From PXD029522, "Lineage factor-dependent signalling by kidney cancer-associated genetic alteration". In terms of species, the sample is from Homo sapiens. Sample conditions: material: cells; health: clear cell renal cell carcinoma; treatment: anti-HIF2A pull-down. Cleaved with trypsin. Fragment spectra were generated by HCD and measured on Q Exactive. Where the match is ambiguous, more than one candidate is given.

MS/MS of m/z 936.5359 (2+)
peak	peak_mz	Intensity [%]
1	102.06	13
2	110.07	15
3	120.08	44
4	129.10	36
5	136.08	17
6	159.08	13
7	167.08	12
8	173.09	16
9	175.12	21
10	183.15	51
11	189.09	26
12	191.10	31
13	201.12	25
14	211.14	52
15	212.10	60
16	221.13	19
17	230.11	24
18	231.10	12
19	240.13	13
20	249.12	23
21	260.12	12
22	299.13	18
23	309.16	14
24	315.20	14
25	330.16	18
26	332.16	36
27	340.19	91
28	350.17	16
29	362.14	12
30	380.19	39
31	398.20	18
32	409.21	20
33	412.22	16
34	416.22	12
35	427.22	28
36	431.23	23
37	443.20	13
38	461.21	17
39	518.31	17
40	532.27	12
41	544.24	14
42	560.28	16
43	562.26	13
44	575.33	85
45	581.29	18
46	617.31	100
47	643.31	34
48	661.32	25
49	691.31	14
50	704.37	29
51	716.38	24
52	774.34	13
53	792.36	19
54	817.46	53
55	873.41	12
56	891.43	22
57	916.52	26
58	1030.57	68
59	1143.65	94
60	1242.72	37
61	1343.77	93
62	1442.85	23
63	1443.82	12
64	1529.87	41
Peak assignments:
175.12 y1 +R
518.31 y4 +PVF
575.33 y5 +G
704.37 y6 +E
817.46 y7 +I
916.52 y8 +V
1030.57 y9 +N
1143.65 y10 +L
1242.72 y11 +V
1343.77 y12 +T
1442.85 y13 +V
1529.87 y14 +S
159.08 b2 +AS
230.11 b3 +A
212.10 b3-H2O
412.22 b5-H2O
201.12 int IS
102.06 imm(E)
120.08 imm(F)
Likeliest peptide: ASAISVTVLNVIEGPVFR (0.99)
Modifications: none; Formula: C85H142N22O25; Backbone bonds with an ion: 14 of 17; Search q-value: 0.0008; Species: Homo sapiens; Neutral mass: 1871.057 Da